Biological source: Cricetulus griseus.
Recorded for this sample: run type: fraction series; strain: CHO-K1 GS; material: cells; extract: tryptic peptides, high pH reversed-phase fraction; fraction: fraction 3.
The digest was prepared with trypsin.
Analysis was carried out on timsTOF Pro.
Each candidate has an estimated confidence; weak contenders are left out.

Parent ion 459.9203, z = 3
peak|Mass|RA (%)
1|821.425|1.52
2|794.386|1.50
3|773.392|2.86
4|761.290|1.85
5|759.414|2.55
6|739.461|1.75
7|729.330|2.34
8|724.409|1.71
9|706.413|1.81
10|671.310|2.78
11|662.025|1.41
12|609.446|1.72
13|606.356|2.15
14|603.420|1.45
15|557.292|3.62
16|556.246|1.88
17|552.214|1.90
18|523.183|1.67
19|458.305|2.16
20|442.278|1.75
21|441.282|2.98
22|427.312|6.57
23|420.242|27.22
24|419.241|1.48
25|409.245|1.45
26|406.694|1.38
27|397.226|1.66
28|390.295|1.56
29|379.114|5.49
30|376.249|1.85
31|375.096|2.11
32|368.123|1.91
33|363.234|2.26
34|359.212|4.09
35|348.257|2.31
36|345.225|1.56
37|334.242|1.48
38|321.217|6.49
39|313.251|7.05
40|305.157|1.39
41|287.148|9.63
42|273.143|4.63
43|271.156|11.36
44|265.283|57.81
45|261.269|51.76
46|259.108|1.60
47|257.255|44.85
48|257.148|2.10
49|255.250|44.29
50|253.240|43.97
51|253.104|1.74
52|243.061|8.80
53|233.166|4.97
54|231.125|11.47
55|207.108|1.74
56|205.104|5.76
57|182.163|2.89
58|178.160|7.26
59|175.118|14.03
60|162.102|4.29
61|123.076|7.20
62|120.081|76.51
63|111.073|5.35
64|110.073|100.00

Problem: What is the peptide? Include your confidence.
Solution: (+304.21)-DHDTFLAVR
Confidence: 0.95

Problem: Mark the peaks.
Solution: 110.07 imm(H), 120.08 imm(F), 175.12 y1, 345.23 y3, 420.24 b1, 441.28 y4-NH3, 458.31 y4, 557.29 b2, 706.41 y6

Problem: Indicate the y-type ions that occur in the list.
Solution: y1, y3, y4 and y6.

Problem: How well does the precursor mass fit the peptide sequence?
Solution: The theoretical m/z is 459.9197, which gives an error of +1.3 ppm.